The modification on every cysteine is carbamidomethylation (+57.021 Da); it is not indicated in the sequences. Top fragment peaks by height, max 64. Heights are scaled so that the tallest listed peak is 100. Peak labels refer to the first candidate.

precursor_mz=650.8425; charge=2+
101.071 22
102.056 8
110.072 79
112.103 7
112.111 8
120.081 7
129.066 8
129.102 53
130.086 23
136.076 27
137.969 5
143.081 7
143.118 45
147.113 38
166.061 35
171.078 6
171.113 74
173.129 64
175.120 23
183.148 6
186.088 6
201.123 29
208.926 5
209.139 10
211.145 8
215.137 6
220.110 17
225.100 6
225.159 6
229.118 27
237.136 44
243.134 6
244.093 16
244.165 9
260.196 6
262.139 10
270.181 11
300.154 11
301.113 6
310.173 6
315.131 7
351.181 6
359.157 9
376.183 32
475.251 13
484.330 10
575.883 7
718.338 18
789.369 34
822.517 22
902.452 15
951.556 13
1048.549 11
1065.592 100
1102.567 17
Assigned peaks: 147.113: y1 +K, 262.139: y2 +D, 376.183: y3 +N, 475.251: y4 +V, 718.338: y6 +NE, 789.369: y7 +A, 902.452: y8 +L, 171.113: b2 +VA, 270.181: b3 +V, 129.102: y1-H2O, 130.086: y1-NH3, 359.157: y3-NH3, 143.118: a2, 300.154: AVE internal, 315.131: ANE internal, 102.056: imm(E)
Best match: VAVELANEVNDK, 99%
Error: +2.6 ppm; Matched intensity: 36%

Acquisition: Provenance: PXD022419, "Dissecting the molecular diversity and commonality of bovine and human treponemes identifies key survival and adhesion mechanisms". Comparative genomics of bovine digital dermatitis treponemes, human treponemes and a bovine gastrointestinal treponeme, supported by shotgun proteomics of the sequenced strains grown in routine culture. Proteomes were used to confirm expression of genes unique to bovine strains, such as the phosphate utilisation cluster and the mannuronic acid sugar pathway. Proteins were subjected to digestion with trypsin. Instrument | Q Exactive.